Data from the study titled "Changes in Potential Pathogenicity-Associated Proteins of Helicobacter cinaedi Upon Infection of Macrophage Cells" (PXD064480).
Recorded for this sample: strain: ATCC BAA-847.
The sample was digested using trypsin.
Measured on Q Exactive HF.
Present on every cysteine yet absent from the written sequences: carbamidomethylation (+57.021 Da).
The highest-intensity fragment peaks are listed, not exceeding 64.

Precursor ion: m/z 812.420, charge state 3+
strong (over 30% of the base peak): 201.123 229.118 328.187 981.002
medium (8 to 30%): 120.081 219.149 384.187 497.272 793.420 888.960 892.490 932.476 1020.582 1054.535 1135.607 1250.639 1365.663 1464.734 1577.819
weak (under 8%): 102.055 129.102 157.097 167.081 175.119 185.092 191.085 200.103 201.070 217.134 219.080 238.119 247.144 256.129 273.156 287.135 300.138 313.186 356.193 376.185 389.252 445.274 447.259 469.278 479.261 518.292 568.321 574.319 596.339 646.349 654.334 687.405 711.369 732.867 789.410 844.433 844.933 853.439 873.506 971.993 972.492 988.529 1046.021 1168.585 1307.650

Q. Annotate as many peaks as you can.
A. 175.119 -> y1 | 389.252 -> y3 | 518.292 -> y4 | 646.349 -> y5 | 793.420 -> y6 | 892.490 -> y7 | 1020.582 -> y8 | 1135.607 -> y9 | 1250.639 -> y10 | 1365.663 -> y11 | 1464.734 -> y12 | 732.867 -> y12²⁺ | 1577.819 -> y13 | 789.410 -> y13²⁺ | 853.439 -> y14²⁺ | 888.960 -> y15²⁺ | 932.476 -> y16²⁺ | 981.002 -> y17²⁺ | 1054.535 -> y18²⁺ | 1168.585 -> y20²⁺ | 229.118 -> b2 | 328.187 -> b3 | 844.433 -> y14-H2O²⁺ | 844.933 -> y14-NH3²⁺ | 971.993 -> y17-H2O²⁺ | 972.492 -> y17-NH3²⁺ | 1046.021 -> y18-NH3²⁺ | 201.123 -> a2 | 157.097 -> internal PS-CO | 167.081 -> internal PS-H2O | 185.092 -> internal PS | 200.103 -> internal AQ | 219.149 -> internal VF-CO | 238.119 -> internal PSA-H2O | 247.144 -> internal VF | 256.129 -> internal PSA | 287.135 -> internal SAQ | 313.186 -> internal AQL | 376.185 -> internal EVF | 384.187 -> internal PSAQ | 497.272 -> internal PSAQL | 596.339 -> internal PSAQLV | 102.055 -> E immonium | 120.081 -> F immonium

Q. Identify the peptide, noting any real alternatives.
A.
#1 VEVFPSAQLVDDDKVFQELTR [confident]
Another precursor seems to contribute: MSVGDFDSVIEANLK/2 at m/z 812.90, with 219.080 -> b2 | 445.274 -> y4 | 574.319 -> y5 | 687.405 -> y6 | 873.506 -> y8 | 988.529 -> y9 | 1307.650 -> y12